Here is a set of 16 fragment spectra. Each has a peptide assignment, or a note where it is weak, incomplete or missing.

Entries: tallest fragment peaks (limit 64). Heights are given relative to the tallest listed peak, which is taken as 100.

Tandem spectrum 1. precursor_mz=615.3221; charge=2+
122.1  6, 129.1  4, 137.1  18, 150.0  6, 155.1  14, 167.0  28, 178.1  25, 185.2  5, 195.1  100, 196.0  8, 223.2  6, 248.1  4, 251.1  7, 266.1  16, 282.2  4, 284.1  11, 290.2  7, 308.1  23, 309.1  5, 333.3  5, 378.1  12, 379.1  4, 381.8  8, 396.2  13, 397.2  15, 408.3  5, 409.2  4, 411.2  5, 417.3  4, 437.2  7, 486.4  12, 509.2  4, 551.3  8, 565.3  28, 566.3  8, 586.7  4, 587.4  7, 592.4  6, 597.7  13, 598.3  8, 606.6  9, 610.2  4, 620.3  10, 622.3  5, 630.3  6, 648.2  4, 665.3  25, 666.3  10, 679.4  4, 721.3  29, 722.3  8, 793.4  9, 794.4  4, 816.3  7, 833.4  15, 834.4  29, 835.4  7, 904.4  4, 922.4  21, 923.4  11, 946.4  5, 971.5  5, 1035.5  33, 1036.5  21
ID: GHLENNPALEK(+8.01) (confidence 99%)
Calculated monoisotopic mass: 1228.6291 Da | Matched intensity: 62%
Fragment annotation: {"195.1": "b2", "1035.5": "y9", "565.3": "y5", "167.0": "a2", "665.3": "b6", "308.1": "b3", "1036.5": "y9 M+1", "922.4": "y8", "137.1": "y1-H2O", "266.1": "y2-H2O", "397.2": "y3", "833.4": "b8", "155.1": "y1", "284.1": "y2", "923.4": "y8 M+1", "666.3": "b6 M+1", "606.6": "precursor-H2O++", "793.4": "y7", "381.8": "b7++", "566.3": "y5 M+1", "551.3": "b5", "816.3": "b8-NH3", "437.2": "b4", "290.2": "b3-H2O", "946.4": "b9", "648.2": "b6-NH3", "679.4": "y6", "794.4": "y7 M+1", "904.4": "y8-H2O"}

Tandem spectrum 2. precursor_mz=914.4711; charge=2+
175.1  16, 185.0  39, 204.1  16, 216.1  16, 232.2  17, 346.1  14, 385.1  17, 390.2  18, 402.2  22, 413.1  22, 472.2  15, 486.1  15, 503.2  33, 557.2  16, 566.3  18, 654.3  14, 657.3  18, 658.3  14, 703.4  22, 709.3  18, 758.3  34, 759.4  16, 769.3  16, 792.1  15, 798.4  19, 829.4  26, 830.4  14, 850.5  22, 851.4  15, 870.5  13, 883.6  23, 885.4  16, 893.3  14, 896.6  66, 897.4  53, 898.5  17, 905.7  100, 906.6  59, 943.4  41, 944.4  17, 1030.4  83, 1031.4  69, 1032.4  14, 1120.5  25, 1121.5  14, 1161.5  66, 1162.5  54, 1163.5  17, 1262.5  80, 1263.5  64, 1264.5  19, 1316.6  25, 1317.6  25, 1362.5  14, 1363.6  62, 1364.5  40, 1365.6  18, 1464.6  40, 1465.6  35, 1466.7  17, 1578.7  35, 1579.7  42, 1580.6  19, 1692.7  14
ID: K(+8.01)LNTTTMSNATANSSIR(+10.01) (confidence 99%)
Calculated monoisotopic mass: 1826.9275 Da | Matched intensity: 55%
Fragment annotation: {"905.7": "precursor-H2O++", "1030.4": "y10", "1262.5": "y12", "1161.5": "y11", "1263.5": "y12 M+1", "1363.6": "y13", "1162.5": "y11 M+1", "1579.7": "y15 M+1", "943.4": "y9", "1364.5": "y13 M+1", "1464.6": "y14", "185.0": "y1", "1578.7": "y15", "1465.6": "y14 M+1", "758.3": "y7", "829.4": "y8", "798.4": "b7", "657.3": "y6", "566.3": "b5", "385.1": "y3", "944.4": "y9 M+1", "232.2": "b2-H2O", "759.4": "y7 M+1", "885.4": "b8", "472.2": "y4", "830.4": "y8 M+1", "346.1": "b3-H2O"}

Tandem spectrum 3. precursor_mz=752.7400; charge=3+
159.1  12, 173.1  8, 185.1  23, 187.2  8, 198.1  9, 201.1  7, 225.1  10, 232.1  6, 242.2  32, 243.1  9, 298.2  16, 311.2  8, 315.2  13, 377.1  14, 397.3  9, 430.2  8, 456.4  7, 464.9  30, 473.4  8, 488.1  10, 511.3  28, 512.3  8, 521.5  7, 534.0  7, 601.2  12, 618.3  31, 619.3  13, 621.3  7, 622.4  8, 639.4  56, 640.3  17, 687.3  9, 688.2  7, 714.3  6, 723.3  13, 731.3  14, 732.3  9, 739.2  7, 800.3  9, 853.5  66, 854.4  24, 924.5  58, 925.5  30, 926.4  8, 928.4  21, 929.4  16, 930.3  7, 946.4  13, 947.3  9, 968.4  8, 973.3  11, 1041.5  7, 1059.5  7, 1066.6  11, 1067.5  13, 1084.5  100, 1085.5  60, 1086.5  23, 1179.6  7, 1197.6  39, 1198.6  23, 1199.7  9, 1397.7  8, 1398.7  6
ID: IQFNDLQSLLC(+57.02)ATLQNVLR(+10.01) (confidence 99%)
Calculated monoisotopic mass: 2255.1972 Da | Matched intensity: 74%
Fragment annotation: {"1084.5": "y9", "853.5": "y7", "1085.5": "y9 M+1", "924.5": "y8", "639.4": "y5", "1197.6": "y10", "242.2": "b2", "618.3": "b5", "925.5": "y8 M+1", "511.3": "y4", "854.4": "y7 M+1", "1198.6": "y10 M+1", "185.1": "y1", "928.4": "b8-H2O", "640.3": "y5 M+1", "298.2": "y2", "731.3": "b6", "619.3": "b5 M+1", "1067.5": "y9-NH3", "946.4": "b8", "601.2": "b5-NH3", "1066.6": "y9-H2O", "225.1": "b2-NH3", "947.3": "b8 M+1", "800.3": "b14-H2O++", "397.3": "y3", "622.4": "y5-NH3", "1397.7": "y12", "512.3": "y4 M+1", "430.2": "b7++", "1059.5": "b9", "621.3": "y5-H2O", "1179.6": "y10-H2O", "1041.5": "b9-H2O", "534.0": "y9-H2O++", "714.3": "b6-NH3", "1398.7": "y12 M+1"}

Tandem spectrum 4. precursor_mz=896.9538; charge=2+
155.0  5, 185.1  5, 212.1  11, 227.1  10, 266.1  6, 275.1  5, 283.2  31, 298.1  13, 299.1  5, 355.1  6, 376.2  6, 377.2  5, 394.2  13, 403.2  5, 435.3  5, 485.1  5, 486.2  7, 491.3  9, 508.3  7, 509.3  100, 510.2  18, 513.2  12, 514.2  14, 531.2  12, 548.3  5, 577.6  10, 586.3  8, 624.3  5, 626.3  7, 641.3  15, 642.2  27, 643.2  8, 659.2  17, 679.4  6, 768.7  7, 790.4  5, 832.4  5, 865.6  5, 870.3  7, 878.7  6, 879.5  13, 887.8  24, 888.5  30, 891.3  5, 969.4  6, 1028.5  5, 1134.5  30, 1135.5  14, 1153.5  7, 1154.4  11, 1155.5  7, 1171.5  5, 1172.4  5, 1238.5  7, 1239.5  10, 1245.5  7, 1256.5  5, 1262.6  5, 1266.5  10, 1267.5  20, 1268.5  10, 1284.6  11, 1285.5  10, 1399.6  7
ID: QQHHQPMVQGIPEAGK(+8.01) (confidence 99%)
Calculated monoisotopic mass: 1791.8930 Da | Matched intensity: 73%
Fragment annotation: {"509.3": "y5", "283.2": "y3", "1134.5": "y11", "642.2": "b5-NH3", "887.8": "precursor-H2O++", "1267.5": "b11-NH3", "510.2": "y5 M+1", "659.2": "b5", "641.3": "b5-H2O", "514.2": "b4-NH3", "1135.5": "y11 M+1", "394.2": "b3", "531.2": "b4", "513.2": "b4-H2O", "1154.4": "b10-NH3", "212.1": "y2", "1284.6": "b11", "1266.5": "b11-H2O", "1285.5": "b11 M+1", "1268.5": "b11-NH3 M+1", "491.3": "y5-H2O", "643.2": "b5-NH3 M+1", "586.3": "b10++", "1245.5": "y12-NH3", "870.3": "b7-NH3", "1153.5": "b10-H2O", "1399.6": "y13", "1155.5": "b10-NH3 M+1", "376.2": "b3-H2O", "679.4": "y7", "266.1": "y3-NH3", "969.4": "b8-NH3", "1171.5": "b10", "1256.5": "a11", "790.4": "y8-NH3", "155.0": "y1", "1172.4": "b10 M+1", "1262.6": "y12"}

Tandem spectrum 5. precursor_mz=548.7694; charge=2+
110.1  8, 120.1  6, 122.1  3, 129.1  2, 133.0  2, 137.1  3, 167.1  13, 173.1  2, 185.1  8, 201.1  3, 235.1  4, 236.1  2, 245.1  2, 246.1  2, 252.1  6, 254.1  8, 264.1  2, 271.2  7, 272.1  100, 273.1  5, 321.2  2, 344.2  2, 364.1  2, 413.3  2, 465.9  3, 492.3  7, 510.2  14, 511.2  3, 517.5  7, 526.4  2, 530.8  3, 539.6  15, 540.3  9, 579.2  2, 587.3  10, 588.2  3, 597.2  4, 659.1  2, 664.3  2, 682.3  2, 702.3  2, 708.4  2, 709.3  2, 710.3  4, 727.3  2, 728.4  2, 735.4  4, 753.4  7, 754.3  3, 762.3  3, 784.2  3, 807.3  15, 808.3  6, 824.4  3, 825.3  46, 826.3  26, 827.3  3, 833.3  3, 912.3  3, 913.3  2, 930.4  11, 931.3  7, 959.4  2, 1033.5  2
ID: R(+10.01)PMDSLDSR(+10.01) (confidence 99%)
Calculated monoisotopic mass: 1095.5246 Da | Matched intensity: 69%
Fragment annotation: {"272.1": "y2", "825.3": "b7", "826.3": "b7 M+1", "539.6": "precursor-H2O++", "807.3": "b7-H2O", "510.2": "b4", "167.1": "y1-H2O", "930.4": "y8", "587.3": "y5", "185.1": "y1", "254.1": "y2-H2O", "492.3": "b4-H2O", "931.3": "y8 M+1", "710.3": "b6", "597.2": "b5", "465.9": "y8++", "833.3": "y7", "588.2": "y5 M+1", "511.2": "b4 M+1", "702.3": "y6", "246.1": "b2-H2O", "579.2": "b5-H2O", "264.1": "b2"}

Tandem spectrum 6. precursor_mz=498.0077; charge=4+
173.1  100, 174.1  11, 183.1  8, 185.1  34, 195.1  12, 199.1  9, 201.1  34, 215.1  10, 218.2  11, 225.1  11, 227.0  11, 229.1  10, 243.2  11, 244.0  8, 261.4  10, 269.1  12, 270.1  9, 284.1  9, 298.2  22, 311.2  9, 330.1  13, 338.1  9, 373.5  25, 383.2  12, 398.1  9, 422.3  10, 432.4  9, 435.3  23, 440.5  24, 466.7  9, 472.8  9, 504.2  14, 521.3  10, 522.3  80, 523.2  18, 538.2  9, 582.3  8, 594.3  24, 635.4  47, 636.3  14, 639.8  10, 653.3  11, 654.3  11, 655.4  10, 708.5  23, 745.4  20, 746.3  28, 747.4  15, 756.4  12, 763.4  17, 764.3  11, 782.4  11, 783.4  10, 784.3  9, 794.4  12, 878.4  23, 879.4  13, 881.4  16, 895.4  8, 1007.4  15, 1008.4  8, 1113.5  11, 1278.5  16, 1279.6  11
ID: ISIEMHGTLEDQLSHLR(+10.01) (confidence 99%)
Calculated monoisotopic mass: 1988.0025 Da | Matched intensity: 59%
Fragment annotation: {"173.1": "a2", "522.3": "y4", "635.4": "y5", "185.1": "y1", "201.1": "b2", "746.3": "y6-NH3", "708.5": "y12++", "435.3": "y3", "878.4": "y7", "298.2": "y2", "745.4": "y6-H2O", "523.2": "y4 M+1", "763.4": "y6", "1278.5": "y11", "747.4": "y6-NH3 M+1", "1007.4": "y8", "636.3": "y5 M+1", "504.2": "y8++ or y4-H2O", "879.4": "y7 M+1", "1279.6": "y11 M+1", "218.2": "y3++", "764.3": "y6 M+1", "639.8": "y11++", "183.1": "b2-H2O", "895.4": "y15++", "1008.4": "y8 M+1"}

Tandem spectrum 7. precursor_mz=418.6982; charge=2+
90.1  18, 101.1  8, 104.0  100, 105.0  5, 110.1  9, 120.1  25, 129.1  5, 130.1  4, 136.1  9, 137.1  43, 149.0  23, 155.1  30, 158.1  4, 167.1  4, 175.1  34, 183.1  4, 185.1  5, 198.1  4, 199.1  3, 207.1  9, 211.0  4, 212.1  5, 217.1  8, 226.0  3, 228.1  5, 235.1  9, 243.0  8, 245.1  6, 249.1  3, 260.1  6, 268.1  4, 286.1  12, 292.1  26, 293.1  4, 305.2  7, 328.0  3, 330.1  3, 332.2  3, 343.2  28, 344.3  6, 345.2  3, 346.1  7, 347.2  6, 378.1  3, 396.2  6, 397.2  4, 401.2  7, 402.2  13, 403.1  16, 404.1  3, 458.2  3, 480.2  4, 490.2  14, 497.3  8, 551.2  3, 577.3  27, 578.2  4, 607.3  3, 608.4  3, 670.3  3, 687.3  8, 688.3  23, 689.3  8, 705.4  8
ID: MQSFGMK(+8.01) (confidence 99%)
Calculated monoisotopic mass: 835.3812 Da | Matched intensity: 38%
Fragment annotation: {"137.1": "y1-H2O", "155.1": "y1", "343.2": "y3", "577.3": "y5", "120.1": "imm. F", "688.3": "y6-NH3", "490.2": "y4", "286.1": "y2", "687.3": "y6-H2O", "705.4": "y6", "689.3": "y6-NH3 M+1", "243.0": "b2-NH3", "347.2": "b3", "260.1": "b2", "268.1": "y2-H2O", "578.2": "y5 M+1", "551.2": "b5", "330.1": "b3-NH3"}

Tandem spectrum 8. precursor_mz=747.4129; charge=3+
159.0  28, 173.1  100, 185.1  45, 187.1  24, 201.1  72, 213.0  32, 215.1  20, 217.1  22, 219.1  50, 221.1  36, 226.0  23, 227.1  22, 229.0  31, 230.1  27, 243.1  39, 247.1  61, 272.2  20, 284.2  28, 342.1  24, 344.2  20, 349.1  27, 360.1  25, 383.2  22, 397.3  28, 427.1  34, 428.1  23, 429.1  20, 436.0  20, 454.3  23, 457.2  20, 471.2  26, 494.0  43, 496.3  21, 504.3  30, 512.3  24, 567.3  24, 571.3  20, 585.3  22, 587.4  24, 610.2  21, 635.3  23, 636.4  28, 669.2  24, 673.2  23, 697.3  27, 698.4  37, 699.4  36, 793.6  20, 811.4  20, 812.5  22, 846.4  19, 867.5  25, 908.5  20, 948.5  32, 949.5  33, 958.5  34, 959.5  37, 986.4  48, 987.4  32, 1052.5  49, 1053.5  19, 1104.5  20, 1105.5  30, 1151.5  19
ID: none found

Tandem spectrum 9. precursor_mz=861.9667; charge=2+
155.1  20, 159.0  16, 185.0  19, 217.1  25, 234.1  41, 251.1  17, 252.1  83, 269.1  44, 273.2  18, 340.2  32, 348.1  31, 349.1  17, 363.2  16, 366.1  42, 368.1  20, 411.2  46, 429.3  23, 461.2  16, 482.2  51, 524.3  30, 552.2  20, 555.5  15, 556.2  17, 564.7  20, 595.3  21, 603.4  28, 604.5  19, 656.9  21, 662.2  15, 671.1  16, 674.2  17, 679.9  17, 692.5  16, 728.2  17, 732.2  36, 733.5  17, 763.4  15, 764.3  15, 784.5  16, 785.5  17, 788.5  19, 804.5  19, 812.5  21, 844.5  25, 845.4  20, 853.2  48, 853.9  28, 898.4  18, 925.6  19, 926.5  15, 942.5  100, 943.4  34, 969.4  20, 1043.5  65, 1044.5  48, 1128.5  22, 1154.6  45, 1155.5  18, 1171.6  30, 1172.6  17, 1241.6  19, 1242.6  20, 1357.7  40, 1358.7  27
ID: DK(+8.01)NWQTPLHIAAANK(+8.01) (confidence 99%)
Calculated monoisotopic mass: 1721.9184 Da | Matched intensity: 67%
Fragment annotation: {"942.5": "y9", "252.1": "b2", "1043.5": "y10", "482.2": "y5", "1044.5": "y10 M+1", "853.2": "precursor-H2O++", "411.2": "y4", "1154.6": "y11-NH3", "269.1": "y2", "366.1": "b3", "234.1": "b2-H2O", "1357.7": "y12", "732.2": "y7", "943.4": "y9 M+1", "340.2": "y3", "348.1": "b3-H2O", "1171.6": "y11", "524.3": "a4", "1358.7": "y12 M+1", "1128.5": "b9", "595.3": "y6", "656.9": "b11++", "552.2": "b4", "564.7": "b9++", "155.1": "y1", "804.5": "y14++", "1241.6": "b10", "1155.5": "y11-NH3 M+1", "251.1": "y2-H2O", "1172.6": "y11 M+1", "692.5": "b12++", "159.0": "imm. W", "662.2": "b5-H2O", "763.4": "b6-H2O"}

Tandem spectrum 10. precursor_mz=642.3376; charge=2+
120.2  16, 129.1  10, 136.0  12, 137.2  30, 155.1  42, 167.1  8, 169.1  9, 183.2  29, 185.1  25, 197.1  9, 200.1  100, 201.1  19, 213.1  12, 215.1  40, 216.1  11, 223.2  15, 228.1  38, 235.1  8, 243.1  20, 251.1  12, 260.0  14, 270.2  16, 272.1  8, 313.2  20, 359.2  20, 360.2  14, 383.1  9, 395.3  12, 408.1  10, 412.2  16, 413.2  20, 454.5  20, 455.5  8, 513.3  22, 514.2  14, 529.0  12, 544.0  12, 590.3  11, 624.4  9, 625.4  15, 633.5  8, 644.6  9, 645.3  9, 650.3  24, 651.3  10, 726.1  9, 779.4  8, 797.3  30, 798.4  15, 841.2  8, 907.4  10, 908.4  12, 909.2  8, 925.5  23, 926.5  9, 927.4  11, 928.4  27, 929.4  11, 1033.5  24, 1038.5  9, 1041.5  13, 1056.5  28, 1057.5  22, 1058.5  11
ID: NLMQFHTVGTK(+8.01) (confidence 99%)
Calculated monoisotopic mass: 1282.6583 Da | Matched intensity: 47%
Fragment annotation: {"200.1": "a2", "155.1": "y1", "228.1": "b2", "797.3": "y7", "137.2": "y1-H2O", "1056.5": "y9", "650.3": "y6", "925.5": "y8", "513.3": "y5", "1057.5": "y9 M+1", "313.2": "y3", "359.2": "b3", "412.2": "y4", "120.2": "imm. F", "798.4": "y7 M+1", "908.4": "y8-NH3", "651.3": "y6 M+1", "926.5": "y8 M+1", "1038.5": "y9-H2O", "633.5": "precursor-H2O++", "909.2": "y8-NH3 M+1", "779.4": "y7-H2O"}

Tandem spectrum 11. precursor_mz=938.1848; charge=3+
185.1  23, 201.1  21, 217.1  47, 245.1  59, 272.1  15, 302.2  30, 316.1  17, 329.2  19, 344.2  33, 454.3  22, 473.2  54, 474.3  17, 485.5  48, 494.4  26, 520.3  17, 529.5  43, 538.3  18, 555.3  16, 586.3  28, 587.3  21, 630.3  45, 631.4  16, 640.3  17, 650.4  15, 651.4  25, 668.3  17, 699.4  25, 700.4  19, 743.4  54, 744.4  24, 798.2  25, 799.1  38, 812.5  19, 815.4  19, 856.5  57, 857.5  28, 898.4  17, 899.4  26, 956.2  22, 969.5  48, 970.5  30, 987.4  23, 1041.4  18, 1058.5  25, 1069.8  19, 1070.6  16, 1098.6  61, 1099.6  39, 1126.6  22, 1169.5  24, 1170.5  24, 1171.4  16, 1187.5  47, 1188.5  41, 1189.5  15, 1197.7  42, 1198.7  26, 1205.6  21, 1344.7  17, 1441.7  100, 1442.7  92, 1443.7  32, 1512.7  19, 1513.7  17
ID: GPNNATLFTAAEIAPFVEILLTNLFK(+8.01) (confidence 99%)
Calculated monoisotopic mass: 2811.5302 Da | Matched intensity: 63%
Fragment annotation: {"1441.7": "y12", "1442.7": "y12 M+1", "1098.6": "y9", "856.5": "y7", "743.4": "y6", "485.5": "y8++", "969.5": "y8", "1187.5": "b12", "630.3": "y5", "1197.7": "y10", "1188.5": "b12 M+1", "1099.6": "y9 M+1", "302.2": "y2", "970.5": "y8 M+1", "857.5": "y7 M+1", "494.4": "b10++", "899.4": "b9-NH3", "1198.7": "y10 M+1", "1058.5": "b11", "1170.5": "b12-NH3", "1169.5": "b12-H2O", "744.4": "y6 M+1", "987.4": "b10", "454.3": "b5", "815.4": "b8", "1512.7": "y13", "1041.4": "b11-NH3", "538.3": "b6-NH3", "898.4": "b9-H2O", "1344.7": "y11", "668.3": "b7", "1513.7": "y13 M+1", "640.3": "a7", "555.3": "b6", "1171.4": "b12-NH3 M+1", "631.4": "y5 M+1", "650.4": "b7-H2O"}

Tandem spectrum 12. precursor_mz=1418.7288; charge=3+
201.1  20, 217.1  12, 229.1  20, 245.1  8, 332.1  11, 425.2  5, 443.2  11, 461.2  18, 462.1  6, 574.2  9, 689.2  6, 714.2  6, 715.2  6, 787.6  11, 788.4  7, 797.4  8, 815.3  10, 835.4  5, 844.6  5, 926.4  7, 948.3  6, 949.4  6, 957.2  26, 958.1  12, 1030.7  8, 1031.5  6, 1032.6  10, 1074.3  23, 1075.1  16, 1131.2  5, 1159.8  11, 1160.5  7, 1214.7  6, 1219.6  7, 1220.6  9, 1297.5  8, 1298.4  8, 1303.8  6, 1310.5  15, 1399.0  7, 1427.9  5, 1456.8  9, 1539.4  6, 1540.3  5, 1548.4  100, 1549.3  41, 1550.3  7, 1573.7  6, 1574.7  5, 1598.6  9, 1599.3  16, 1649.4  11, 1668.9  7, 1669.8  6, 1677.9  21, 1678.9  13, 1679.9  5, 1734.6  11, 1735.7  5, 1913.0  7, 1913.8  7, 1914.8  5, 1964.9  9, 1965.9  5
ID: none found

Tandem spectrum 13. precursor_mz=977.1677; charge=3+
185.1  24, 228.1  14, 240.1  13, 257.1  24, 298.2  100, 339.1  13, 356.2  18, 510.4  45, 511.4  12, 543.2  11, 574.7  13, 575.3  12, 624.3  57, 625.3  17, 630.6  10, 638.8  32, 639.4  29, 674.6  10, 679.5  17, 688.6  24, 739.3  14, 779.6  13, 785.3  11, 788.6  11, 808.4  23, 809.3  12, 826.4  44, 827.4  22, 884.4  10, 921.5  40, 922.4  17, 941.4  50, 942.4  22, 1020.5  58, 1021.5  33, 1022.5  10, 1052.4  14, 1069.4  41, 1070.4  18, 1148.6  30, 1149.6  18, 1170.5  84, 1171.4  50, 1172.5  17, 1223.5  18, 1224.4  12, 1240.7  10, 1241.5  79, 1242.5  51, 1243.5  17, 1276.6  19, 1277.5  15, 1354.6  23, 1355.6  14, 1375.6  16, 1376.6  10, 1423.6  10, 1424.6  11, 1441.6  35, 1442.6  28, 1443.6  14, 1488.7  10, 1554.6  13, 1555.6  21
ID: K(+8.01)PSETQELVQQVLSLATQDSDNPDLR(+10.01) (confidence 99%)
Calculated monoisotopic mass: 2928.4795 Da | Matched intensity: 79%
Fragment annotation: {"298.2": "y2", "1170.5": "y10", "1241.5": "y11", "1020.5": "b9", "624.3": "y5", "1242.5": "y11 M+1", "941.4": "y8", "1171.4": "y10 M+1", "510.4": "y4", "826.4": "y7", "1069.4": "y9", "921.5": "b8", "1441.6": "y13", "1021.5": "b9 M+1", "638.8": "b11++", "1148.6": "b10", "1442.6": "y13 M+1", "688.6": "b12++", "185.1": "y1", "1354.6": "y12", "808.4": "b7", "942.4": "y8 M+1", "1276.6": "b11", "1070.4": "y9 M+1", "1149.6": "b10 M+1", "1223.5": "y11-H2O", "625.3": "y5 M+1", "922.4": "b8 M+1", "1375.6": "b12", "1277.5": "b11 M+1", "1052.4": "y9-NH3 or b19++", "739.3": "y6", "1355.6": "y12 M+1", "1554.6": "y14", "779.6": "b14-H2O++", "511.4": "y4 M+1", "1224.4": "y11-H2O M+1", "1424.6": "y13-NH3", "788.6": "b14++", "1240.7": "y22++", "1488.7": "b13", "1376.6": "b12 M+1"}

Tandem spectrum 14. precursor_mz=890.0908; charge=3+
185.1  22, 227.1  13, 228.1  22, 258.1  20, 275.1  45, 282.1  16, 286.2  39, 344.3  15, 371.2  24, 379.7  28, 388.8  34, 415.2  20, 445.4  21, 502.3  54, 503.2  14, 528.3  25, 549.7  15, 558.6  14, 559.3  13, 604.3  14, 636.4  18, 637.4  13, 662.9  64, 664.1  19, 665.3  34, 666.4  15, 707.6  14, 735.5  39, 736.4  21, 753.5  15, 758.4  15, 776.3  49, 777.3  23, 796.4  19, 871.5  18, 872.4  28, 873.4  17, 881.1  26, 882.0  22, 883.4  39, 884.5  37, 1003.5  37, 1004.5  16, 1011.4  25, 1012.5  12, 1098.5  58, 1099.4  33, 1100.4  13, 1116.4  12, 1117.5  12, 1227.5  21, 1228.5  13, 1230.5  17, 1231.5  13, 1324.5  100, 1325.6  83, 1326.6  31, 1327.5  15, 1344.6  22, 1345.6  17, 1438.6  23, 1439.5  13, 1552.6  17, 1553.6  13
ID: HHNQSTAINLNNPESQSMHLETR(+10.01) (confidence 99%)
Calculated monoisotopic mass: 2667.2447 Da | Matched intensity: 70%
Fragment annotation: {"1324.5": "y11", "1325.6": "y11 M+1", "662.9": "y11++", "1098.5": "y9", "502.3": "b9++", "776.3": "b7", "275.1": "b2", "883.4": "y7", "286.2": "y2", "1003.5": "b9", "388.8": "b7++", "665.3": "y5", "1099.4": "y9 M+1", "872.4": "b8-NH3", "528.3": "y4", "1011.4": "y8", "371.2": "b3-H2O", "777.3": "b7 M+1", "1438.6": "y12", "185.1": "y1", "1344.6": "b12", "445.4": "b8++", "1227.5": "y10", "415.2": "y3", "796.4": "y6", "873.4": "b8-NH3 M+1", "1230.5": "b11", "1345.6": "b12 M+1", "1552.6": "y13", "1004.5": "b9 M+1", "549.7": "y9++ or b10-H2O++", "666.4": "y5 M+1", "604.3": "b5", "1553.6": "y13 M+1", "1228.5": "y10 M+1", "1231.5": "b11 M+1", "1439.5": "y12 M+1", "1012.5": "y8 M+1", "1116.4": "b10"}

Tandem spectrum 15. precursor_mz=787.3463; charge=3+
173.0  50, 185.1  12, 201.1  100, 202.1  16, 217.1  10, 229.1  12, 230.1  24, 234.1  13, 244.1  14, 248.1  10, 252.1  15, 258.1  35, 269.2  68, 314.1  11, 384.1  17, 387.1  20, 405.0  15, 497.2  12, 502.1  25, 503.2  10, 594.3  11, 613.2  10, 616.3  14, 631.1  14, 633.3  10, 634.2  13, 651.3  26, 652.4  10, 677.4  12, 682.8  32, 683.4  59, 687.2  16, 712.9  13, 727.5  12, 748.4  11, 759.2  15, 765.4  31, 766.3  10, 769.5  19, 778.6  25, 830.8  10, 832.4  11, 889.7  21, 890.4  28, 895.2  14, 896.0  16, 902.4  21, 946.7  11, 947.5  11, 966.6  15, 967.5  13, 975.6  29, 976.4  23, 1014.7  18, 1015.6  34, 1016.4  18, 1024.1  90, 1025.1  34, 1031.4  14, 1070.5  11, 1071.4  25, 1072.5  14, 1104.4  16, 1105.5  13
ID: AEIPC(+57.02)EDEQEQEHNGPLDNK(+8.01) (confidence 99%)
Calculated monoisotopic mass: 2359.0114 Da | Matched intensity: 44%
Fragment annotation: {"201.1": "b2", "1024.1": "y17++", "269.2": "y2", "683.4": "y17+++", "173.0": "a2", "765.4": "y7", "975.6": "y16++", "651.3": "y6", "902.4": "y8", "384.1": "y3", "252.1": "y2-NH3", "1031.4": "y9", "497.2": "y4", "594.3": "y5", "314.1": "b3", "652.4": "y6 M+1", "830.8": "y14++", "766.3": "y7 M+1", "633.3": "y6-H2O"}

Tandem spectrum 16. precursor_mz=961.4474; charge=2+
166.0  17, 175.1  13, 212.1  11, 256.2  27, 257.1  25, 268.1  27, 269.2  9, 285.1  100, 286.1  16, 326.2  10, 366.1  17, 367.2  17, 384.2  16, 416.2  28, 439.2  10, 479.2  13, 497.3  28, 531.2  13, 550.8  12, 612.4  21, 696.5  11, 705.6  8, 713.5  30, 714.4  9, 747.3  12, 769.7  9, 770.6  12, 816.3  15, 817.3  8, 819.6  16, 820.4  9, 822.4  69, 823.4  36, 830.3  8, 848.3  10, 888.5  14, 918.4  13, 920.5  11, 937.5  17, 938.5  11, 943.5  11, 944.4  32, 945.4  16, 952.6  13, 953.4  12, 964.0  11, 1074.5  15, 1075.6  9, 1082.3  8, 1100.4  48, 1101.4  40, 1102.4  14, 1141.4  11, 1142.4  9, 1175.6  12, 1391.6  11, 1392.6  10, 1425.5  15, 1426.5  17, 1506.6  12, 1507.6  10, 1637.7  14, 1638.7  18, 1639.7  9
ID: FHMDSETHDPIDLQTK(+8.01) (confidence 99%)
Calculated monoisotopic mass: 1920.8767 Da | Matched intensity: 65%
Fragment annotation: {"285.1": "b2", "822.4": "y7", "1100.4": "b9", "1101.4": "b9 M+1", "823.4": "y7 M+1", "713.5": "b12++", "497.3": "y4", "416.2": "b3", "256.2": "y2", "612.4": "y5", "1638.7": "a14", "937.5": "y8", "367.2": "y3-NH3", "819.6": "y14++", "384.2": "y3", "1074.5": "y9", "1425.5": "b12", "1637.7": "y14", "531.2": "b4", "952.6": "precursor-H2O++", "479.2": "y4-H2O", "1506.6": "y13", "747.3": "b6", "550.8": "b9++", "1175.6": "y10", "696.5": "y12++", "938.5": "y8 M+1", "920.5": "y8-NH3", "1391.6": "y12", "1507.6": "y13 M+1", "848.3": "b7", "1392.6": "y12 M+1", "1075.6": "y9 M+1", "830.3": "b7-H2O", "1082.3": "b9-H2O"}

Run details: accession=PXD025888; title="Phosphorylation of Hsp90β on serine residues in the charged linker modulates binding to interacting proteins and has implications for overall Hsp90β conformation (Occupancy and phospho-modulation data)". Sample species: Homo sapiens. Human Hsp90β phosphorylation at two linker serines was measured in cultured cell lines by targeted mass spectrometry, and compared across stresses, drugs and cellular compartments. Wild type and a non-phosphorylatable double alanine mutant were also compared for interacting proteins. Spectra from Orbitrap Fusion. Fragment tolerance: 0.5 m/z.